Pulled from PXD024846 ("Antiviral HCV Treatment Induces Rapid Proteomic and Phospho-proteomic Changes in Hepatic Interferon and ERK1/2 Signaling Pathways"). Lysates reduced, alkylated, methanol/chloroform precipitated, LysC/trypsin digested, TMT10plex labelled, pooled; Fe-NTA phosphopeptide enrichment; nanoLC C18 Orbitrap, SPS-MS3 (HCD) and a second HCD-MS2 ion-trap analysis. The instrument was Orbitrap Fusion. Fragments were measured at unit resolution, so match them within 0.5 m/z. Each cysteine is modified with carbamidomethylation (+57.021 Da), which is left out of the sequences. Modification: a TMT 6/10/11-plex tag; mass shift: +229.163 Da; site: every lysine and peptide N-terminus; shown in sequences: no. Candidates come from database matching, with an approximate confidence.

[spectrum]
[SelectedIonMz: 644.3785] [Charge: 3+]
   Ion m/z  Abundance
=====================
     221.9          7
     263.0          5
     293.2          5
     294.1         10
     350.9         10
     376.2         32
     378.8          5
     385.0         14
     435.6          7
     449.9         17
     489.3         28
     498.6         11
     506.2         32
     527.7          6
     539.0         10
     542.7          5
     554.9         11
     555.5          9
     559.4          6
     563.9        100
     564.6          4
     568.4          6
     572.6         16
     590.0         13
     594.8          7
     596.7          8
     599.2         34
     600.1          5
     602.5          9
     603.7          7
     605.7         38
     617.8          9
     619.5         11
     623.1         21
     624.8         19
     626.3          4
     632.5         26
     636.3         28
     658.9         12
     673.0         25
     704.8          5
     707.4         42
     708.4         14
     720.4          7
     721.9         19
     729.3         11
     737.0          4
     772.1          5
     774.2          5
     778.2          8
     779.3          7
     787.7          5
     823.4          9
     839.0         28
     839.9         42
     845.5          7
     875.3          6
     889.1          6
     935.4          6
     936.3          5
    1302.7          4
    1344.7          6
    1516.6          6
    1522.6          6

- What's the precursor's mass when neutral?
  The calculation (m/z − 1.00728) × 3 returns 1930.114 Da.

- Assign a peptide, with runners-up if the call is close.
  KIS(+79.97)ELDAFLK
P(correct): 0.99

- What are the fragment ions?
  376.2  y1
489.3  y2
636.3  y3
707.4  y4
935.4  y6
294.1  b1++
350.9  b2++
498.6  b4++
555.5  b5++
721.9  b8++
778.2  b9++
619.5  y3-NH3
449.9  b4-H3PO4++
506.2  b5-H3PO4++
563.9  b6-H3PO4++
599.2  b7-H3PO4++
729.3  b9-H3PO4++
559.4  a1
673.0  y9++ or b8-H3PO4++
708.4  y4 isotope

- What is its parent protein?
  Proteasome activator complex subunit 1 (PSME1, Q06323), residues 36 to 45.